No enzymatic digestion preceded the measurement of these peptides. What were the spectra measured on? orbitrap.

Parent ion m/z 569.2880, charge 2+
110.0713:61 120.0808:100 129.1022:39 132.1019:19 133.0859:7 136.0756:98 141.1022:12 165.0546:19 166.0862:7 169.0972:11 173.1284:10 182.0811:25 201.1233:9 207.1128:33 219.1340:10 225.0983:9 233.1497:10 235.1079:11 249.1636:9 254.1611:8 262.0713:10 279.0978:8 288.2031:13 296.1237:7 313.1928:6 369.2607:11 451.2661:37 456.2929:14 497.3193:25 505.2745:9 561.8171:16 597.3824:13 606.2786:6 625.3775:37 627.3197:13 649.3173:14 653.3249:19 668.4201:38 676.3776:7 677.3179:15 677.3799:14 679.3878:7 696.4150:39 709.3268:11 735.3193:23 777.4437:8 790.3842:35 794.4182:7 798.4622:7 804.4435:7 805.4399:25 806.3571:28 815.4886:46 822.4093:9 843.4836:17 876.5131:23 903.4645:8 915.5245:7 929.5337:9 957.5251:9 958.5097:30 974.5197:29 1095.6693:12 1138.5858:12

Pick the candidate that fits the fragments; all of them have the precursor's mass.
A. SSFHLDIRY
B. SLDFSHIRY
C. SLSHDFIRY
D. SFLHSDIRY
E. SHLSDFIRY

D; SFLHSDIRY. The counts of b and y ions that match are 3 for A, 4 for B, 3 for C, 6 for D and 3 for E.

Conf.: near certain, 99%
Fragment matches: immonium H 110.0713, immonium F 120.0808, immonium Y 136.0756, y1 182.0811, a2 207.1128, b2 235.1079, y3 451.2661, y5 653.3249, y6 790.3842, y7 903.4645
Probable co-eluting peptide: RVLQQAFNY (2+, m/z 569.80): y2 296.1237, b3 369.2607, b4 497.3193, b5 625.3775, b6 696.4150, b7 843.4836, b8 957.5251